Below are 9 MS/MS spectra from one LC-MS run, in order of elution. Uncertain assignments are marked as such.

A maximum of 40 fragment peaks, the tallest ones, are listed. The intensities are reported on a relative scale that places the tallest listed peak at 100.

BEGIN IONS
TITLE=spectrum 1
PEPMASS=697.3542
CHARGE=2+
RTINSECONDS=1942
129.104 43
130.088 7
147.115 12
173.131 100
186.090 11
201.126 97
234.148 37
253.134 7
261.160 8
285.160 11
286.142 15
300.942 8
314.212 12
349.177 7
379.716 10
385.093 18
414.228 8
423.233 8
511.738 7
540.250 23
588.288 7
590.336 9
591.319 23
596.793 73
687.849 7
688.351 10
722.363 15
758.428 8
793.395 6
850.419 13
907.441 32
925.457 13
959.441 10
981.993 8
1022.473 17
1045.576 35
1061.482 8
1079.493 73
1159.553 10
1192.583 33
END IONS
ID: SIIGDGGAMGGKDSK via the M+1 peak
Est. probability: 0.99
Chemical formula: C56H97N17O22S | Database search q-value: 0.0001 | Protein: Proline--tRNA ligase (proS, A0AAW8RAA0) | Position in protein: 194-208 | Order not shown by the fragments: S1-I2, G10-K12
Peak annotations: 129.104 is y1-H2O | 130.088 is y1-NH3 | 147.115 is y1 | 173.131 is a2 | 186.090 is int GGA | 201.126 is b2 | 234.148 is y2 | 286.142 is int IGD | 314.212 is b3 | 349.177 is y3 | 511.738 is y11^2 | 540.250 is y12^2 | 591.319 is y6 | 596.793 is y13^2 | 687.849 is prec-H2O^2 | 688.351 is prec-H2O^2 13C | 722.363 is y7 | 793.395 is y8 | 850.419 is y9 | 907.441 is y10 | 1022.473 is y11 | 1061.482 is y12-H2O | 1079.493 is y12 | 1159.553 is b13 | 1192.583 is y13

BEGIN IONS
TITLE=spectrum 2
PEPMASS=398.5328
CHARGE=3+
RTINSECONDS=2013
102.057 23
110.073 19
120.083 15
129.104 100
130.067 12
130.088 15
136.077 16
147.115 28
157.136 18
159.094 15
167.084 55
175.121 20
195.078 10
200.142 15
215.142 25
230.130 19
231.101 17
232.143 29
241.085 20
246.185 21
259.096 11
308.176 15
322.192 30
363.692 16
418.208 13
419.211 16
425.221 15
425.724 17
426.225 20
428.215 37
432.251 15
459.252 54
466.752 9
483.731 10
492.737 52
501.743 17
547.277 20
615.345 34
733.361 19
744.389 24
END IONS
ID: EMAKWDGEVK via the M+1 peak
Est. probability: 0.99
Chemical formula: C52H81N13O17S | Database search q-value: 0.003 | Protein: Valine--tRNA ligase (valS, A0AAW8RCY7) | Position in protein: 824-833 | Order not shown by the fragments: E1-M2, A3-K4, G7-E8
Peak annotations: 102.057 is a1 | 129.104 is y1-H2O | 130.088 is y1-NH3 | 147.115 is y1 | 159.094 is W immonium | 246.185 is y2 | 432.251 is y4 | 466.752 is y8^2 | 547.277 is y5 | 733.361 is y6

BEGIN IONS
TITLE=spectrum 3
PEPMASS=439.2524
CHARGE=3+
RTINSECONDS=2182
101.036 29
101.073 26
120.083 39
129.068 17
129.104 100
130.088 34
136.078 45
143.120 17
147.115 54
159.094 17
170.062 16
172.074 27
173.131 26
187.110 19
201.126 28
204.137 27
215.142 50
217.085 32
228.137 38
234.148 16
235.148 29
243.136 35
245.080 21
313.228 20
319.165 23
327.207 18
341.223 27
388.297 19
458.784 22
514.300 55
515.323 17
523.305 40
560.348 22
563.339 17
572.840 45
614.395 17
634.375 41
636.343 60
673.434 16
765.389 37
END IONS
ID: (+43.01)-GAVEDKLGDIKK
Est. probability: 0.85
Chemical formula: C56H98N16O20 | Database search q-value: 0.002 | Protein: CsbD family protein (CKN69_00095, A0A2R7ZWJ2) | Position in protein: 43-54 | Order not shown by the fragments: D5-K6, G8-D9, I10-K11
Peak annotations: 101.036 is b1 | 129.104 is y1-H2O | 130.088 is y1-NH3 | 147.115 is y1 | 172.074 is b2 | 388.297 is y3 | 458.784 is y8^2 | 514.300 is y9-H2O^2 | 523.305 is y9^2 | 560.348 is y5 | 572.840 is y10^2 | 673.434 is y6

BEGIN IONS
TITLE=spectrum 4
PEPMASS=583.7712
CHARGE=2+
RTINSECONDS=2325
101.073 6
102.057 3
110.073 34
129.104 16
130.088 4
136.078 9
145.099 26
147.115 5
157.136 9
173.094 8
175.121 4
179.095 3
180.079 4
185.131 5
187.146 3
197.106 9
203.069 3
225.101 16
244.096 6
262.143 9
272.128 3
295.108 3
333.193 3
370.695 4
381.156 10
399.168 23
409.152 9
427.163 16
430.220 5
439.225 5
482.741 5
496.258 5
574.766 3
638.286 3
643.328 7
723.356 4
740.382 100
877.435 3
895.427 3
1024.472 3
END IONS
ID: SDSHPFYTGR
Est. probability: 0.99
Chemical formula: C51H71N15O17 | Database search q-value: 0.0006 | Order not shown by the fragments: S1-D2, T8-G9
Peak annotations: 110.073 is H immonium | 136.078 is Y immonium | 175.121 is y1 | 197.106 is int SH-CO | 203.069 is b2 | 225.101 is int SH | 333.193 is y3 | 370.695 is y6^2 | 399.168 is a4 | 409.152 is b4-H2O | 427.163 is b4 | 430.220 is y7-H2O^2 | 439.225 is y7^2 | 482.741 is y8^2 | 496.258 is y4 | 574.766 is prec-H2O^2 | 643.328 is y5 | 723.356 is y6-NH3 | 740.382 is y6 | 877.435 is y7

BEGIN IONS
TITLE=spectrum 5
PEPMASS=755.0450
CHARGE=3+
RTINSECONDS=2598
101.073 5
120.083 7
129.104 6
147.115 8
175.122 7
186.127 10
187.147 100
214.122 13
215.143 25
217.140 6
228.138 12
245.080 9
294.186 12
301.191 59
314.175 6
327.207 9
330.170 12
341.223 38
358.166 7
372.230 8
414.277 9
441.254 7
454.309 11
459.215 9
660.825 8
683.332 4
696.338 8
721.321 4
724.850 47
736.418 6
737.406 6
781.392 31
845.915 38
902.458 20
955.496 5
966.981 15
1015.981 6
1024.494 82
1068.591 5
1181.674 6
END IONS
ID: TIDELEIGASNRLESSENER via the M+1 peak
Est. probability: 0.90
Chemical formula: C91H152N28O39 | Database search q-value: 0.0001 | Protein: Cysteine--tRNA ligase (cysS, A0A2R7ZQV7) | Position in protein: 158-177 | Order not shown by the fragments: T1-I2, S10-E14, S15-E19
Peak annotations: 175.122 is y1 | 187.147 is a2 | 215.143 is b2 | 245.080 is int DE | 330.170 is b3 | 358.166 is int IDE | 459.215 is b4 | 660.825 is y11^2 | 683.332 is b6-H2O | 696.338 is y12^2 | 721.321 is y6 | 724.850 is y13^2 | 781.392 is y14^2 | 845.915 is y15^2 | 902.458 is y16^2 | 966.981 is y17^2 | 1015.981 is y18-NH3^2 | 1024.494 is y18^2

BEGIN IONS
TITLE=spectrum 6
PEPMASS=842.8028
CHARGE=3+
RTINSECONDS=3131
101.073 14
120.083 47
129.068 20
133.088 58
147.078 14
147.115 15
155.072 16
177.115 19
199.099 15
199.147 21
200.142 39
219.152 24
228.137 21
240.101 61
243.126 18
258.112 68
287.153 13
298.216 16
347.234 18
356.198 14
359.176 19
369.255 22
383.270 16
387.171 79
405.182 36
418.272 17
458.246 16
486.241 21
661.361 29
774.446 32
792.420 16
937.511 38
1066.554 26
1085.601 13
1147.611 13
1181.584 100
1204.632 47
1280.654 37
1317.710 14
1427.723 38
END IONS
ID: not identified

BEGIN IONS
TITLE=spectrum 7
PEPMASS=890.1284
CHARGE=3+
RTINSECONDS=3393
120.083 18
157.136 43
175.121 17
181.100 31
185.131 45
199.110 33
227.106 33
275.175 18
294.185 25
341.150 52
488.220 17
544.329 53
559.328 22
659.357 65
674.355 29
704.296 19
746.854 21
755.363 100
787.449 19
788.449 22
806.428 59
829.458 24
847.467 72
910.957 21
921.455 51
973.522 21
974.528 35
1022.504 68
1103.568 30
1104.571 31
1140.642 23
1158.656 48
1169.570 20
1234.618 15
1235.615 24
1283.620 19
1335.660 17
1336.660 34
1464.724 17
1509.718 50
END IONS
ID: FKELETVPTIPENFTDFN(+0.98)GGAAIR via the M+1 peak
Est. probability: 0.55
Peak annotations: 120.083 is F immonium | 157.136 is int AI-CO | 175.121 is y1 | 181.100 is int PT-H2O | 185.131 is int AI | 199.110 is int PT | 227.106 is int PE | 341.150 is int PEN | 488.220 is int PENF | 544.329 is y6 | 659.357 is y7 | 704.296 is int PENFTD | 746.854 is y14-NH3^2 | 755.363 is y14^2 | 806.428 is y8 | 829.458 is b7-H2O | 847.467 is b7 | 910.957 is y17^2 | 921.455 is y9 | 1022.504 is y10 | 1140.642 is b10-H2O | 1158.656 is b10 | 1169.570 is y11 | 1283.620 is y12 | 1509.718 is y14

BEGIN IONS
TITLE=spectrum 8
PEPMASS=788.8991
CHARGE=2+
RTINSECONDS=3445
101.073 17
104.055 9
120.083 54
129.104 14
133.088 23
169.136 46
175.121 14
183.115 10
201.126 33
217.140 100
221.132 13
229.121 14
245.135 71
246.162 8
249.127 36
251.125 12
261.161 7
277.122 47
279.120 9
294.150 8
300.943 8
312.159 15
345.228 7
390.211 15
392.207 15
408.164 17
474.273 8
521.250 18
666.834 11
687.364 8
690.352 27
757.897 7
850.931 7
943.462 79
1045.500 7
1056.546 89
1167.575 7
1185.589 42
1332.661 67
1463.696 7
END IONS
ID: IMFEID(-18.01)GVSEEVAR
Est. probability: 0.85
Chemical formula: C69H109N17O23S | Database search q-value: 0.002 | Protein: Large ribosomal subunit protein uL16 (rplP, A0A2R7ZTQ1) | Position in protein: 102-115 | Order not shown by the fragments: D6-V8, S9-E10
Peak annotations: 104.055 is M immonium | 120.083 is F immonium | 175.121 is y1 | 201.126 is int EV-CO | 217.140 is a2 | 229.121 is int EV | 245.135 is b2 | 246.162 is y2 | 249.127 is int FE-CO | 251.125 is int MF-CO | 277.122 is int FE | 279.120 is int MF | 345.228 is y3 | 392.207 is b3 | 408.164 is int MFE | 474.273 is y4 | 521.250 is b4 | 666.834 is y12^2 | 690.352 is y6 | 943.462 is y9 | 1056.546 is y10 | 1167.575 is y11-H2O | 1185.589 is y11 | 1332.661 is y12 | 1463.696 is y13

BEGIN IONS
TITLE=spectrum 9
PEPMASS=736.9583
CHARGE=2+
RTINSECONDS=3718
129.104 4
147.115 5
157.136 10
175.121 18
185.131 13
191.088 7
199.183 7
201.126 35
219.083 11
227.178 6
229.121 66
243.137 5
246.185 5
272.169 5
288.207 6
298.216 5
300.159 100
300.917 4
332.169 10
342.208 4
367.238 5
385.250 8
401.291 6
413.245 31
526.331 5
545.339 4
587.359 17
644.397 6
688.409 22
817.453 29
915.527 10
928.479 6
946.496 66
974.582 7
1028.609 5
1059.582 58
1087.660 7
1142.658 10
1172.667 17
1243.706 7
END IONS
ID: ALSILDKVIETIR via the M+2 peak
Est. probability: 0.35
Peak annotations: 157.136 is a2 | 175.121 is y1 | 185.131 is b2 | 288.207 is y2 | 367.238 is b4-H2O | 385.250 is b4

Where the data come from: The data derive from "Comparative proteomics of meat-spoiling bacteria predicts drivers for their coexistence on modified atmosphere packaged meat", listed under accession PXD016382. Sample conditions: material: bacterial cells; medium: meat simulation medium; time: exponential growth phase. The sample was digested using trypsin. The peptide ions were fragmented by HCD; the mass spectrometer was Q Exactive HF-X.